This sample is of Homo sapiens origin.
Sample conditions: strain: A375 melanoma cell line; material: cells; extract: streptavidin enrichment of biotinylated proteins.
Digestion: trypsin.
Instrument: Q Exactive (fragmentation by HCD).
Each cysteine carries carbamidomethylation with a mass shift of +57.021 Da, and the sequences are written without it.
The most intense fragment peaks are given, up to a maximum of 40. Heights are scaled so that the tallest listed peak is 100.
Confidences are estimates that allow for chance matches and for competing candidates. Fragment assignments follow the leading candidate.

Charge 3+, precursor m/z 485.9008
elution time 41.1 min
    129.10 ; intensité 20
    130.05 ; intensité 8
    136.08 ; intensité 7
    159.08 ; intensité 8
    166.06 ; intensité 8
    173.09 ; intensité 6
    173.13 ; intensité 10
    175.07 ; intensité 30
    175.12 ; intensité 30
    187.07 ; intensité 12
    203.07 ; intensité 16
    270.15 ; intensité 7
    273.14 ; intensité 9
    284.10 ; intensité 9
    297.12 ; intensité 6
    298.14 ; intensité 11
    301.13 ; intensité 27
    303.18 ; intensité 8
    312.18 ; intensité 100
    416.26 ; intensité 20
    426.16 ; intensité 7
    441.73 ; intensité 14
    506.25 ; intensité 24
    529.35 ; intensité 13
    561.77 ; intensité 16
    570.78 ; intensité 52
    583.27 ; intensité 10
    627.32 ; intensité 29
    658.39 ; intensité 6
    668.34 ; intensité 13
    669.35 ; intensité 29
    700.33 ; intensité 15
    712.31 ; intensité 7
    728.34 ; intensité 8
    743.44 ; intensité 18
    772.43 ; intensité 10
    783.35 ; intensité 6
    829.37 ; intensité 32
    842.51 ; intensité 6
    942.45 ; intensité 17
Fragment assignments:
312.18: y2
570.78: y9 2+
175.12: y1
175.07: a2
627.32: y10 2+
506.25: y8 2+
561.77: y9-H2O 2+
203.07: b2
441.73: y7 2+
187.07: int(EG)
298.14: b3-H2O
159.08: int(EG-CO)
Candidate sequences:
#1 DSLEEGELRDHR - secure, 99%
PTMs: none; Calculated mass: 1454.6750 Da; Intensity explained: 50%; Stretches of unproven order: D1-S2, G6-D10